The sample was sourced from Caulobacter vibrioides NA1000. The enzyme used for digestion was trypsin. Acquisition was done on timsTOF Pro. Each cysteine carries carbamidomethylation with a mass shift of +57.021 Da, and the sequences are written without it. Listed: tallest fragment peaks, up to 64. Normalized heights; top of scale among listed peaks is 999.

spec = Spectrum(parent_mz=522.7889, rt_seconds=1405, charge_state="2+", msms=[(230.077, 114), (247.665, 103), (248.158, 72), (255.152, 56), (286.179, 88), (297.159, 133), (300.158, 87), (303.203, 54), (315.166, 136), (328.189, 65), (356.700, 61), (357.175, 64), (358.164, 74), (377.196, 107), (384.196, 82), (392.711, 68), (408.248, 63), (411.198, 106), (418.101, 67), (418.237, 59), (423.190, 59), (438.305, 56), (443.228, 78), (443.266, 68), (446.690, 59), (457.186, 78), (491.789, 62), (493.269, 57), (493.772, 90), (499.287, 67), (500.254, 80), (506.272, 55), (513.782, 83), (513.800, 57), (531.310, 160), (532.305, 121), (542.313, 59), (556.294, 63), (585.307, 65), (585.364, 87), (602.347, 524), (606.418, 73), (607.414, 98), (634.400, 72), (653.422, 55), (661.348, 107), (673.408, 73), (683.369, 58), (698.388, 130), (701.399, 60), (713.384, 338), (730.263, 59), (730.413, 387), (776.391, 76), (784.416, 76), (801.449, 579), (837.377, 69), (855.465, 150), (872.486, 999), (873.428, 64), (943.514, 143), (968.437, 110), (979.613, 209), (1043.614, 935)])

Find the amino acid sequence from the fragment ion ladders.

The neutral mass of the precursor (m/z 522.7889, 2+) is 1043.563 Da.

Here is the y series, read from the C-terminus and starting from water plus a proton (19.018):
y? 303.203: +284.185 = a mass that would fit K + R
y? 418.237: +115.034 = D
y? 531.310: +113.073 = L/I
y? 602.347: +71.037 = A
y? 730.413: +128.066 = Q
y? 801.449: +71.036 = A
y? 872.486: +71.037 = A
y? 943.514: +71.028 = A
Interval from the last y ion to the full peptide (MH+): 101.06 = T

Take a proton (1.007) as the start and read the b series from the N-terminus:
b? 315.166: +314.159 = a mass that would fit K + W
b? 443.228: +128.062 = Q

From these steps alone: TAAAQALD{284.185}. L = Leu or Ile.

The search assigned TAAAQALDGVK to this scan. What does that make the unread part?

GVK accounts for the 284.185 gap (calc. 284.185).
Its calculated mass is 1043.561 Da, and the precursor gives 1043.563.

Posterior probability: 0.99
Interpreted peaks: 872.49 is y9; 801.45 is y8; 602.35 is y6; 730.41 is y7; 713.38 is y7-NH3; 531.31 is y5; 855.47 is y9-NH3; 943.51 is y10; 315.17 is b4; 297.16 is b4-H2O; 286.18 is y3-NH3; 300.16 is internal ALD; 513.78 is precursor-H2O²⁺; 443.23 is b5; 784.42 is y8-NH3; 392.71 is y8-NH3²⁺; 357.18 is internal ALDG; 356.70 is y7-H2O²⁺; 418.24 is y4; 303.20 is y3